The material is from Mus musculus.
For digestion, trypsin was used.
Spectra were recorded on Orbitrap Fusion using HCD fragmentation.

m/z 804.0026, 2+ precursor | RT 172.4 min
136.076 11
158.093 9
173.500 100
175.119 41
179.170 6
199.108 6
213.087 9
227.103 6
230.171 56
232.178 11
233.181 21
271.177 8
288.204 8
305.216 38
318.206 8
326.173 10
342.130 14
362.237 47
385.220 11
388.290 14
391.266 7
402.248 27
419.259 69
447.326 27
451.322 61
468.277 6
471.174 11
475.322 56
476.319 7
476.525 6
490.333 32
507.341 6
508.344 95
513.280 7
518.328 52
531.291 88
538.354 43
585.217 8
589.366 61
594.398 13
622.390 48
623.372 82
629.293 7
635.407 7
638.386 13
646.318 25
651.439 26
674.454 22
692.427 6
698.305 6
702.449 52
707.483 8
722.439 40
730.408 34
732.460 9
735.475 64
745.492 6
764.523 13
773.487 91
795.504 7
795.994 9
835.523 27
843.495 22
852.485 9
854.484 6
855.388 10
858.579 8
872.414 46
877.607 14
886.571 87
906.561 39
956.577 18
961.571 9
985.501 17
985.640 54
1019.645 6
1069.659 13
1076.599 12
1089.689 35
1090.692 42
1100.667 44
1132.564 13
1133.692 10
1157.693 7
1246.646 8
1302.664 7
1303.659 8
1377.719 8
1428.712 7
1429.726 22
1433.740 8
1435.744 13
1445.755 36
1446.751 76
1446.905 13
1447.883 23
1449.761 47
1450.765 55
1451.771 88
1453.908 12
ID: [TMTpro]-NVPDIIISK[TMTpro], secure
Mods: a TMTpro tag on the N-terminus and a TMTpro tag on K9
Chemical formula: C61[13C]14H129N13[15N]4O20
Theoretical neutral mass: 1605.9951 Da
Precursor mass error: -2.8 ppm
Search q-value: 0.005
Residues whose order the peaks leave open: P3-D4
Peaks accounted for:
b1 419.259
y1 451.322
b2 518.328
y2 538.354
y7 iso1 1090.692
cleaved tag 305.216
y7 1089.689
b4 730.408
a2 490.333
y3 651.439
b5 843.495
b6 956.577
y5 877.607
b7 1069.659
y4 764.523
a1 391.266
Probable co-eluting peptide: [TMTpro]-GLFLPEDENLR, 2+, precursor 803.94. Ions: y1 175.119, y2 288.204, y3 402.248, b2 475.322, y4 531.291, b3 622.390, y5 646.318, b4 735.475, y7 872.414, b6 961.571, y8 985.501, b7 1076.599, y9 1132.564